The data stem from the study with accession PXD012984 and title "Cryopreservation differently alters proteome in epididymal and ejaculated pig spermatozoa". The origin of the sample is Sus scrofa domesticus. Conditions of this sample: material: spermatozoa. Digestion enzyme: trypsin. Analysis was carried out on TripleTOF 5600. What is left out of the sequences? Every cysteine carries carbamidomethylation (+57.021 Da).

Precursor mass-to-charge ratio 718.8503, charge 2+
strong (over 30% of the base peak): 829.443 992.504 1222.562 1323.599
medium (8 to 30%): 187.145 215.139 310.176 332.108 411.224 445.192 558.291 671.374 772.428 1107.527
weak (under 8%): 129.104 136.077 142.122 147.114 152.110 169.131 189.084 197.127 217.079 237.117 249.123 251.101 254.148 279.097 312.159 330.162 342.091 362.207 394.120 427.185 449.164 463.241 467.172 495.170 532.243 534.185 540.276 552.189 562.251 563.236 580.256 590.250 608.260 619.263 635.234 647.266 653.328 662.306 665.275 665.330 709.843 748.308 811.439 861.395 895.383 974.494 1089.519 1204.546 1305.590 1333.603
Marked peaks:
147.114 y1
310.176 y2
411.224 y3
558.291 y4
671.374 y5
772.428 y6
829.443 y7
992.504 y8
1107.527 y9
1222.562 y10
1323.599 y11
662.306 y11^2
215.139 b2
330.162 b3
445.192 b4
608.260 b5
665.275 b6
129.104 y1-H2O
540.276 y4-H2O
811.439 y7-H2O
974.494 y8-H2O
1089.519 y9-H2O
1204.546 y10-H2O
1305.590 y11-H2O
197.127 b2-H2O
312.159 b3-H2O
427.185 b4-H2O
590.250 b5-H2O
647.266 b6-H2O
748.308 b7-H2O
861.395 b8-H2O
187.145 a2
580.256 a5
709.843 p-H2O^2
217.079 int TD
249.123 int FT
251.101 int DY-CO
279.097 int DY
332.108 int TDD
362.207 int TIF
394.120 int DDY
495.170 int TDDY
136.077 Imm-Y
Possible peptides:
#1 LTDDYGTIFTYK [99%]
Elemental formula: C67H97N13O22; Theoretical neutral mass: 1435.6871 Da; Explained intensity: 90%